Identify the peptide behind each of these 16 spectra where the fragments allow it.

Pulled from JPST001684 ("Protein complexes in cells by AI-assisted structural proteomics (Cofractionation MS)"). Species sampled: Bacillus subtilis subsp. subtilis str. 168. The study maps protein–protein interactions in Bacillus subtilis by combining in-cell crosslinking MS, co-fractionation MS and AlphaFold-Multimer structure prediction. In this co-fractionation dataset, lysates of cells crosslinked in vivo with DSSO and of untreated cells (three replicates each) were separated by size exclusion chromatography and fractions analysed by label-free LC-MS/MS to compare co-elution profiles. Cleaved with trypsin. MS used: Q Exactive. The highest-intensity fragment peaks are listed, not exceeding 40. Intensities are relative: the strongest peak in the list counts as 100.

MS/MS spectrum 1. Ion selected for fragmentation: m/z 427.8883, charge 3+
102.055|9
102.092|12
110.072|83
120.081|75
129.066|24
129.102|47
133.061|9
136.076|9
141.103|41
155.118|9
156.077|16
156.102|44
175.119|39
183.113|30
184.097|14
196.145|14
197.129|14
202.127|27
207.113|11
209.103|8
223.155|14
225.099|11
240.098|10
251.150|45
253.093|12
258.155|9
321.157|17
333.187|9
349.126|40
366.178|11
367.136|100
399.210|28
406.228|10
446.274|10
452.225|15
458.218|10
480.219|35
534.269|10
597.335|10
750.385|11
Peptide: unassigned

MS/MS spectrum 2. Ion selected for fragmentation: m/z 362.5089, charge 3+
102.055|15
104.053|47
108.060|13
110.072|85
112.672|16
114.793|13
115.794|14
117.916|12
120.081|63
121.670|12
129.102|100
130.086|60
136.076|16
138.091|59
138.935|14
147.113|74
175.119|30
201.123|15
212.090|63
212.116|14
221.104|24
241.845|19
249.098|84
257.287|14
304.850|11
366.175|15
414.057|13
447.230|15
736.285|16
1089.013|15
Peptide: no confident match

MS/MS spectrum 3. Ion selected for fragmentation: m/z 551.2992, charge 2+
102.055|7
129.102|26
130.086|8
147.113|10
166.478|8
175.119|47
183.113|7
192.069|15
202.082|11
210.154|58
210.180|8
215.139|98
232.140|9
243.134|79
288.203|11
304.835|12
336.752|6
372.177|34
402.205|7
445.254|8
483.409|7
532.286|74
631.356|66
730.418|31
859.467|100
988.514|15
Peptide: IEEKLNEAR (prob. 75%)
Assigned peaks: 175.119 [y1], 730.418 [y6], 859.467 [y7], 988.514 [y8], 243.134 [b2], 372.177 [b3], 215.139 [a2], 102.055 [Imm-E]

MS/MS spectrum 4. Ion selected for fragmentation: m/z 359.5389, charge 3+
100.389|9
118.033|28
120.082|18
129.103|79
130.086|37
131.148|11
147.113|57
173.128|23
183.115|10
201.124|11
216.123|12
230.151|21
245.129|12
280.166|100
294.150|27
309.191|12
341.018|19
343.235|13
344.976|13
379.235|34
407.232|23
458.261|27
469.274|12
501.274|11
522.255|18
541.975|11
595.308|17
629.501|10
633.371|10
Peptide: no confident match

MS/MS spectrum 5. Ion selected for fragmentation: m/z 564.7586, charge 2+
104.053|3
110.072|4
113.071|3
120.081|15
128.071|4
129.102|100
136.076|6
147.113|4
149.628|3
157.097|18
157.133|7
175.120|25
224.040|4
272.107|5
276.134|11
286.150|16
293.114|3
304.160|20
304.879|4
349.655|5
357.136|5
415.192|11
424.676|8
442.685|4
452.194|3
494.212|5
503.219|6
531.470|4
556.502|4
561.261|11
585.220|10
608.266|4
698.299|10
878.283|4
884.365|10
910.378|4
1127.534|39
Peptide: no confident match

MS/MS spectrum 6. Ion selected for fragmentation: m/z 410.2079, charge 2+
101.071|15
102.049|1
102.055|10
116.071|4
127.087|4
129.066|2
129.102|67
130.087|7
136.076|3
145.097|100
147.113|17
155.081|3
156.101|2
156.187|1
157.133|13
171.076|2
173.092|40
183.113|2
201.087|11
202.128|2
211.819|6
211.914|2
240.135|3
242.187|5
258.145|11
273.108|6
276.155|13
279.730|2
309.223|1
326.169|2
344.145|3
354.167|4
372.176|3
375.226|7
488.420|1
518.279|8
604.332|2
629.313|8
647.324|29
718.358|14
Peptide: TAEEIEK (prob. 95%)
Modifications: none
Formula: C34H58N8O15
Bond coverage: 5 of 6
Residues whose order the peaks leave open: E4-I5
Assigned peaks: 147.113 [y1], 276.155 [y2], 518.279 [y4], 647.324 [y5], 718.358 [y6], 173.092 [b2], 129.102 [y1-H2O], 130.087 [y1-NH3], 258.145 [y2-H2O], 629.313 [y5-H2O], 155.081 [b2-H2O], 145.097 [a2], 201.087 [internal-AE], 354.167 [internal-EEI-H2O], 372.176 [internal-EEI], 102.055 [Imm-E]

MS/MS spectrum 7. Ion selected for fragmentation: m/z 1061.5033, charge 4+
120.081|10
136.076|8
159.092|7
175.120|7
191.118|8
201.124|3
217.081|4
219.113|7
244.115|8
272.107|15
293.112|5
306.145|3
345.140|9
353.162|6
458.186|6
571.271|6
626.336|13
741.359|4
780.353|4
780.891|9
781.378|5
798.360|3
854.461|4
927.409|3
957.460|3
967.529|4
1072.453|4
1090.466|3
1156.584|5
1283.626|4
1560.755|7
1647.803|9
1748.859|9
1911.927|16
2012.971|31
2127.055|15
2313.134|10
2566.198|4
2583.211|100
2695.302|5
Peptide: AFSYETVEYITDQLPC[+71.0371]WLTYTSPETHEIIDSNLHR (prob. 90%)
Assigned peaks: 175.120 [y1], 626.336 [y5], 741.359 [y6], 854.461 [y7], 967.529 [y8], 1560.755 [y13], 780.891 [y13++], 1647.803 [y14], 1748.859 [y15], 1911.927 [y16], 2012.971 [y17], 1156.584 [y19++], 2583.211 [y21], 219.113 [b2], 306.145 [b3], 798.360 [b7], 927.409 [b8], 1090.466 [b9], 2566.198 [y21-NH3], 1283.626 [y21-NH3++], 780.353 [b7-H2O], 1072.453 [b9-H2O], 191.118 [a2], 201.124 [internal-TV], 217.081 [internal-TD], 272.107 [internal-PC[+71.0371]], 293.112 [internal-YE], 345.140 [internal-TDQ], 458.186 [internal-PC[+71.0371]W], 571.271 [internal-LPC[+71.0371]W], 120.081 [Imm-F], 136.076 [Imm-Y], 159.092 [Imm-W]

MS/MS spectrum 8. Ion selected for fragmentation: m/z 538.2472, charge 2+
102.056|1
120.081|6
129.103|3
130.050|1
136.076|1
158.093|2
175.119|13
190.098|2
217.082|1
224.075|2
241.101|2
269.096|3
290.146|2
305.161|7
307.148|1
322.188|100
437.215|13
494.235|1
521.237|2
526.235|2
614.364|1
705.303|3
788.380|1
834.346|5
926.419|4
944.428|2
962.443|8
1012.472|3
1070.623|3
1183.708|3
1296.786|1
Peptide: unknown

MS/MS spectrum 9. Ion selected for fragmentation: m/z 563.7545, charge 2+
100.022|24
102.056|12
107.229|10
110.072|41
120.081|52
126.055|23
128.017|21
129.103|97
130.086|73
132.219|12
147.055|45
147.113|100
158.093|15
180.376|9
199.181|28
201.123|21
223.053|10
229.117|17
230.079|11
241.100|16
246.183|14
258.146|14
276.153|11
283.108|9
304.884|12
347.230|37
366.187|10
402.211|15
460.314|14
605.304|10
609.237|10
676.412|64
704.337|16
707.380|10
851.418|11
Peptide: unassigned

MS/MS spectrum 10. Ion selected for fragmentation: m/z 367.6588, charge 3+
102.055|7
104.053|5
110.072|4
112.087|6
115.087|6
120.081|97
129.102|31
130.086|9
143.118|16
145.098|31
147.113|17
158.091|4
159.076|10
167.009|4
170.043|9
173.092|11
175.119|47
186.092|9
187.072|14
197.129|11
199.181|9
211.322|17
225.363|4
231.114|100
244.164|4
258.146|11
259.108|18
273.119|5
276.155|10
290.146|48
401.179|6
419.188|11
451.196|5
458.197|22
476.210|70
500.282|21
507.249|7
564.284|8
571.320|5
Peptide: unidentified

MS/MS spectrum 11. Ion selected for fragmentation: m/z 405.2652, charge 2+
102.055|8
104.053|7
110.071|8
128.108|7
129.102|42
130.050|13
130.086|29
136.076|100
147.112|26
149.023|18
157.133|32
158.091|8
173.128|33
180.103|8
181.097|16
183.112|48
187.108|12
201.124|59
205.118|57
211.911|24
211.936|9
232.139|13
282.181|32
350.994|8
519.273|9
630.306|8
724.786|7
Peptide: no reliable match

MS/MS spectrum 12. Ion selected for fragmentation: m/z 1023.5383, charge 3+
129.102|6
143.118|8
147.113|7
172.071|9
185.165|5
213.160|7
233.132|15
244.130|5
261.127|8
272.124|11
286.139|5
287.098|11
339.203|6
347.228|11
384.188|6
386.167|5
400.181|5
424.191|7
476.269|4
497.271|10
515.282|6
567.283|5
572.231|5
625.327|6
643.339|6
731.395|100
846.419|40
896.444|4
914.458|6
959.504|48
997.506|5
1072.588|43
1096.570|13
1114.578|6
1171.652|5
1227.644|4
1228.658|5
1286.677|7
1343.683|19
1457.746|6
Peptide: none found

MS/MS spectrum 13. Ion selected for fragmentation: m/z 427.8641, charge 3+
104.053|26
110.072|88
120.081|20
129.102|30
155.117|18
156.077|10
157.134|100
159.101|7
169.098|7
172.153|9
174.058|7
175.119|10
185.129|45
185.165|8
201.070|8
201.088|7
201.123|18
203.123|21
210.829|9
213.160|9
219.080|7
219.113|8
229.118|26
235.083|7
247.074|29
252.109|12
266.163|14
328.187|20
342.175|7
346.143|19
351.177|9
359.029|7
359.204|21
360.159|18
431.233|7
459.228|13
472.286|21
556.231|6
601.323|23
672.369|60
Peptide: unidentified

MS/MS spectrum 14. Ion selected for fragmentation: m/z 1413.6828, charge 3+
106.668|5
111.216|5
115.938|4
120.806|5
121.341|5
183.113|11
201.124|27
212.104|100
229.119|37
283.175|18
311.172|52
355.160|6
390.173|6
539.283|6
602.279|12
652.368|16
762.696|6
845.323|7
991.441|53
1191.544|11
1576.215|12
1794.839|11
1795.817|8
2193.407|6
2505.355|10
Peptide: EVLPNVPAVAVFDTAFHQTMPEQSYLYSLPYEYYEK (prob. 60%)
Assigned peaks: 602.279 [y4], 991.441 [y7], 1191.544 [y9], 229.119 [b2], 652.368 [b6], 201.124 [a2], 311.172 [internal-PNV], 355.160 [internal-PEQ]

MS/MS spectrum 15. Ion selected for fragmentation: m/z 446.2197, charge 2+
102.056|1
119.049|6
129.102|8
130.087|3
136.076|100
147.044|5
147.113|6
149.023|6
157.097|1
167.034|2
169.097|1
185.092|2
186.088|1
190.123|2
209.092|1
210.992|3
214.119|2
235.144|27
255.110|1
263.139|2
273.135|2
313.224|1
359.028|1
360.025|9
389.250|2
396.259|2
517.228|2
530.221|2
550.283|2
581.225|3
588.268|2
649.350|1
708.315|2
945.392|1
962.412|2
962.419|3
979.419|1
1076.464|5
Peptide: none found

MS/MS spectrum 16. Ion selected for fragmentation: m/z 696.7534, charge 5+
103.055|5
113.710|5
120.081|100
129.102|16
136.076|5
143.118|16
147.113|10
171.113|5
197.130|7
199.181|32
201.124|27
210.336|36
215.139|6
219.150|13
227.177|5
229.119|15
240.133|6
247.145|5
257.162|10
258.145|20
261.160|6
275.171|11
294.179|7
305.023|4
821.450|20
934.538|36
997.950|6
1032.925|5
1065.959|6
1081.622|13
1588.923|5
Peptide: ILTEHLNIFVGLTDEAQHAEIMVEKEEDQK (prob. 60%)
Assigned peaks: 147.113 [y1], 275.171 [y2], 227.177 [b2], 821.450 [b7], 934.538 [b8], 1081.622 [b9], 129.102 [y1-H2O], 257.162 [y2-H2O], 258.145 [y2-NH3], 199.181 [a2], 143.118 [internal-GL-CO], 171.113 [internal-GL], 197.130 [internal-LT-H2O], 201.124 [internal-VE-CO], 215.139 [internal-LT], 219.150 [internal-FV-CO], 229.119 [internal-VE], 247.145 [internal-FV], 261.160 [internal-IF], 120.081 [Imm-F]